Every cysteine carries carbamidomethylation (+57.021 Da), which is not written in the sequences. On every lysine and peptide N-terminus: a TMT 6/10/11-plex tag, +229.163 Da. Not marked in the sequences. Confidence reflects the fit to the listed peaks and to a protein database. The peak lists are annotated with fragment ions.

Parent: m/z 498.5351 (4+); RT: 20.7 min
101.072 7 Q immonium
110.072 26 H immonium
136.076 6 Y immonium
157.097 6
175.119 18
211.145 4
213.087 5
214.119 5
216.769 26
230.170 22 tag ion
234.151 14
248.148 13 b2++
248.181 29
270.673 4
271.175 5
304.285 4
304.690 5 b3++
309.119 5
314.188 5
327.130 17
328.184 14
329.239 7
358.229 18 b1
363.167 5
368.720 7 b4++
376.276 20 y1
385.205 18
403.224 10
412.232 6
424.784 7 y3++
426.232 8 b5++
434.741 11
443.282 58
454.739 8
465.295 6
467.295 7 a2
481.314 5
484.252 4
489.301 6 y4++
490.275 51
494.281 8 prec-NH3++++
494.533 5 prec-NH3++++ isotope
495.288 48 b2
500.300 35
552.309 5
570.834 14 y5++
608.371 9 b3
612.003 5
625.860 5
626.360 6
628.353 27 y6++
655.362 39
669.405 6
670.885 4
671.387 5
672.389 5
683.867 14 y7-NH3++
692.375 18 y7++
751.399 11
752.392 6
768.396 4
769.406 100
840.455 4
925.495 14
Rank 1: QHLQDYEKDK
Match confidence: near certain, 99%
Chemical formula: C80[13C]12H146N19[15N]3O26
Mass error: +1.0 ppm
Intensity explained: 33%
Backbone bonds with an ion: 8 of 9
Source protein: Protein phosphatase 1L (Ppm1l, A6J5N2)
Location: 149-158
Species: Rattus norvegicus
Order not fixed by the main ion series: K8-D9

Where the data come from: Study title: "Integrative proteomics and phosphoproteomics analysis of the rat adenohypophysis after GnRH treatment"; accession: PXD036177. Sample source (organism): Rattus norvegicus. Sample conditions: material: adenohypophysis; multiplexed conditions: negative control and GnRH (gonadorelin) treated. The peptides result from digestion with trypsin. The spectra come from Q Exactive HF, and fragmentation was by HCD.